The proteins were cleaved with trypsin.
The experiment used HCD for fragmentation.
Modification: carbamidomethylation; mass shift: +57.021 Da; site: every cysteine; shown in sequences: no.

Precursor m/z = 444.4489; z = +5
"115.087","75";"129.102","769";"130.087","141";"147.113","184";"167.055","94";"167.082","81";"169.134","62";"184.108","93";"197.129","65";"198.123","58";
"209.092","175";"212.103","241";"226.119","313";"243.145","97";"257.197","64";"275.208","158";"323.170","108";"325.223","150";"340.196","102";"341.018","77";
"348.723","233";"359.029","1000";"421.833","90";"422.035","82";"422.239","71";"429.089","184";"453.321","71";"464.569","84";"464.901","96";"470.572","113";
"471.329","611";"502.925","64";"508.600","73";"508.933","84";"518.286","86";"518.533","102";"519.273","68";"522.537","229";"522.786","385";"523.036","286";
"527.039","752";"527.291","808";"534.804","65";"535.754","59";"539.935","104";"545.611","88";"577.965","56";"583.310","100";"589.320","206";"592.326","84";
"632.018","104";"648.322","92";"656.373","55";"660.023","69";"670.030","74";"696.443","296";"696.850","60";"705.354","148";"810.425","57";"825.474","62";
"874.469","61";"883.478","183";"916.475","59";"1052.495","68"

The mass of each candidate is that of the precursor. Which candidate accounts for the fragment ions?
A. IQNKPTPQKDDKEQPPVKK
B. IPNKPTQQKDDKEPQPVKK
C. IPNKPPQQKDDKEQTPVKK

Final answer: B, IPNKPTQQKDDKEPQPVKK. Count the b and y ions that match: 11 for A, 16 for B and 9 for C.

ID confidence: confident, 99%
Assigned peaks:
| m/z | ion |
|---|---|
| 129.10 | y1-H2O |
| 130.09 | y1-NH3 |
| 147.11 | y1 |
| 257.20 | y2-H2O |
| 275.21 | y2 |
| 323.17 | internal-PQP |
| 325.22 | internal-PVK |
| 340.20 | internal-PNK |
| 348.72 | y6 2+ |
| 421.83 | y18 5+ |
| 422.04 | y18 5+ M+1 |
| 422.24 | internal-PQPV |
| 453.32 | y4-H2O |
| 471.33 | y4 |
| 534.80 | y9 2+ |
| 583.31 | b15 3+ |
| 589.32 | y15 3+ |
| 592.33 | y10 2+ |
| 632.02 | y16 3+ |
| 656.37 | y11 2+ |
| 670.03 | y17 3+ |
| 696.44 | y6 |
| 810.43 | b14 2+ |
| 825.47 | y7 |
| 874.47 | b15 2+ |
| 883.48 | y15 2+ |